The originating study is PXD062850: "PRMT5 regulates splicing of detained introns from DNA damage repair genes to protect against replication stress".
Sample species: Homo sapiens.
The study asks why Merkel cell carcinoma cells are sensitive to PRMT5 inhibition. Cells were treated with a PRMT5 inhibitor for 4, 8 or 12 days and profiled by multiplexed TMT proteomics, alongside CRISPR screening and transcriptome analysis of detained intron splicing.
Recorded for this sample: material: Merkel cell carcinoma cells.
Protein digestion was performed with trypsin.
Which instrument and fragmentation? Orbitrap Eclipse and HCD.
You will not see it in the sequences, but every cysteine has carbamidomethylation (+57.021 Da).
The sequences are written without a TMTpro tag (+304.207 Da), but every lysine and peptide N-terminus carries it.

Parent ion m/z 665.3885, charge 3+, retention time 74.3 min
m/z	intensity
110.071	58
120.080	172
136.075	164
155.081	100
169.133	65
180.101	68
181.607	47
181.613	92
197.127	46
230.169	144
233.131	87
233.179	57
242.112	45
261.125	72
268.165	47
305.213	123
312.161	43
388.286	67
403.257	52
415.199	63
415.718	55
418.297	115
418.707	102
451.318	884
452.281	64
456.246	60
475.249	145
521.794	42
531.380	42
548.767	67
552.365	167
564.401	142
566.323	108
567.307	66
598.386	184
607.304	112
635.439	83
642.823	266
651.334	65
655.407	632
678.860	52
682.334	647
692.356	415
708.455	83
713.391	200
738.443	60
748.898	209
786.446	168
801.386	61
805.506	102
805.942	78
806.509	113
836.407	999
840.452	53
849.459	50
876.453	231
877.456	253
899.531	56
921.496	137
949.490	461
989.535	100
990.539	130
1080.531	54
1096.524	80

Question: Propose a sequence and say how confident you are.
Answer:
- NFFYIISPGVTK (confident)

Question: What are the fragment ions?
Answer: y1 (451.318), b4 13C (877.456), b4 (876.453), b3 (713.391), F immonium (120.080), y2 (552.365), Y immonium (136.075), tag ion (305.213), b2 (566.323), y5 (805.506), b5 (989.535), y4 (708.455), y5++ (403.257), SPG internal (242.112)

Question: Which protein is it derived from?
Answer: Polypeptide N-acetylgalactosaminyltransferase 1 (GALNT1, Q10472), residues 379 to 390.

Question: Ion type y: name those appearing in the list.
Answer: y1, y2, y4 and y5.

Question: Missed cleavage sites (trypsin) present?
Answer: No.